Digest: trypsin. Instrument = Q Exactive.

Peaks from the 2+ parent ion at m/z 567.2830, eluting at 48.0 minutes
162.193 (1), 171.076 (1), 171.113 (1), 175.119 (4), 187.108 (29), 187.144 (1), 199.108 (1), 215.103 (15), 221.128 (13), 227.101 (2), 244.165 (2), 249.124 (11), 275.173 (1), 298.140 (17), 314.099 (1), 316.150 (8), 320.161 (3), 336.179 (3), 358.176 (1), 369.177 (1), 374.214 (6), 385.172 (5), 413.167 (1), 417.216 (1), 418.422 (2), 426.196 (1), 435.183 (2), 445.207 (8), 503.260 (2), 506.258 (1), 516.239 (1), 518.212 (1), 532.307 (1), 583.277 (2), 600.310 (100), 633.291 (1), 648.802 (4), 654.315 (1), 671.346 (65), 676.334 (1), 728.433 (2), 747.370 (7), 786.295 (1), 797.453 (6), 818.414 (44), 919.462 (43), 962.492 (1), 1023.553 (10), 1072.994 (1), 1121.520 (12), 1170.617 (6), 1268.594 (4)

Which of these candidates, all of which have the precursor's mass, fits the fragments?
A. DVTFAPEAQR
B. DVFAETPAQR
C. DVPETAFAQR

Candidate A. b and y ions matched: 10 for A, 4 for B and 4 for C.

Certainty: very strong
Fragment assignments:
600.310: y5+
671.346: y6+
818.414: y7+
919.462: y8+
187.108: a2+
298.140: b3-H2O+
215.103: b2+
221.128: internal TF-CO
249.124: internal TF
445.207: b4-H2O+
316.150: b3+
374.214: y3+
175.119: y1+
320.161: internal TFA
336.179: y6++
583.277: y5-NH3+
227.101: internal PE
503.260: y4+
654.315: y6-NH3+
199.108: internal PE-CO
417.216: internal TFAP
369.177: internal APEA
516.239: b5-H2O+
426.196: internal PEAQ